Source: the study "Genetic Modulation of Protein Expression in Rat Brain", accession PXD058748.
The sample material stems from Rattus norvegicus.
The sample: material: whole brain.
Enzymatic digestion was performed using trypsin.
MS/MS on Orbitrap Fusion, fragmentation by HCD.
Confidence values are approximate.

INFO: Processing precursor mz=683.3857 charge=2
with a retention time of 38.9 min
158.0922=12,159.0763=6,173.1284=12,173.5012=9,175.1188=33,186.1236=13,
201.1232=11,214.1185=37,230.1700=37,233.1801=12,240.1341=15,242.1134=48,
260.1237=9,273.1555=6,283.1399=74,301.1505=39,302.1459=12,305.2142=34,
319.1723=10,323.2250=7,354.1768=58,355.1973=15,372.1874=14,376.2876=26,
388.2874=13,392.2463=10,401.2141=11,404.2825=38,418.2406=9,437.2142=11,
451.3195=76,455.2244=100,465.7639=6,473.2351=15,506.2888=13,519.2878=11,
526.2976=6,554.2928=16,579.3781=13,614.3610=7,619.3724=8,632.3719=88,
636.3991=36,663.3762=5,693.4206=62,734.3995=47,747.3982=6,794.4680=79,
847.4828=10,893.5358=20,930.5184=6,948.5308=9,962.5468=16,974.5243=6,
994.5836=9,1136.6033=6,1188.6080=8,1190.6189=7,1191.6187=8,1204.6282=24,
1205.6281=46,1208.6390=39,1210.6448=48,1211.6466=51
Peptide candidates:
  [TMTpro]-SNLDITVGSR | 99%
Modifications: a TMTpro tag on the N-terminus | Formula: C51[13C]7H101N15[15N]2O20 | Mass error: -1.2 ppm | Matched intensity: 22% | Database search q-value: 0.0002 | Order not fixed by the main ion series: G8-S9
Assigned peaks: 632.3719 y6; 734.3995 b4; 305.2142 intact tag; 175.1188 y1; 506.2888 b2; 158.0922 y1-NH3; 302.1459 y3-NH3; 401.2141 y4-NH3; 519.2878 y5; 319.1723 y3; 847.4828 b5; 392.2463 b1; 948.5308 b6; 418.2406 y4; 619.3724 b3; 614.3610 y6-H2O; 974.5243 y9; 747.3982 y7; 930.5184 b6-H2O